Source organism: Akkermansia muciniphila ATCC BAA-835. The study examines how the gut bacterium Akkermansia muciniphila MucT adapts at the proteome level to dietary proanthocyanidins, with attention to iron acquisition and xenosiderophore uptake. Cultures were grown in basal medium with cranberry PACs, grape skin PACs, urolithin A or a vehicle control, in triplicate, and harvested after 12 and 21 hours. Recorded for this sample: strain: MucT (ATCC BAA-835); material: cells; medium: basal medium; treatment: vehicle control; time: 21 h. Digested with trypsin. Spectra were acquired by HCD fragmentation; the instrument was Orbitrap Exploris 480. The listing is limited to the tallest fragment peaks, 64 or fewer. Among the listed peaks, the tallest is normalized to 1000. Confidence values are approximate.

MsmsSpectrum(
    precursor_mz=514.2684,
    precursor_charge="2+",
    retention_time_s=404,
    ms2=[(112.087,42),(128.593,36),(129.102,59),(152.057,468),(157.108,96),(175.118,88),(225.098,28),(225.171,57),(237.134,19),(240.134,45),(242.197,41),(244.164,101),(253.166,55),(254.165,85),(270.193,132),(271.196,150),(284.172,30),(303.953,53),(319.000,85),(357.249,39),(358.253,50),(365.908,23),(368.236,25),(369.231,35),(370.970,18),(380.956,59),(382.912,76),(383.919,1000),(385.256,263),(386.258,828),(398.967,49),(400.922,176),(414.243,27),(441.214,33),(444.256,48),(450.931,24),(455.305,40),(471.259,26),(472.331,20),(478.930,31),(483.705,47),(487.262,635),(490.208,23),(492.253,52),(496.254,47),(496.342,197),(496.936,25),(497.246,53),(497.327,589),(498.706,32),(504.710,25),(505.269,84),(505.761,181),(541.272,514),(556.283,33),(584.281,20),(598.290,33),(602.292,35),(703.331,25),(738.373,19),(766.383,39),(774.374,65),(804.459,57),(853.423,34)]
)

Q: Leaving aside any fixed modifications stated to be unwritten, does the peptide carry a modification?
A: Yes, list deamidation on N5.

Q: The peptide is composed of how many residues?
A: 10 residues.

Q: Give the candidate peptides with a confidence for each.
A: PRATN[Deamidated]GPASR (prob. 0.99)

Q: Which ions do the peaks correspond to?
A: {"y1": 175.118, "y5": 487.262, "y6": 602.292, "y7": 703.331, "y8": 774.374, "b2": 254.165, "b5": 541.272, "b6": 598.290, "b8": 766.383, "b9": 853.423, "y1-H2O": 157.108, "y6-H2O": 584.281, "b2-NH3": 237.134, "parent-H2O++": 505.269, "parent-NH3++": 505.761, "immonium R-NH3": 112.087}

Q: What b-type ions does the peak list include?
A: b2, b5, b6, b8 and b9.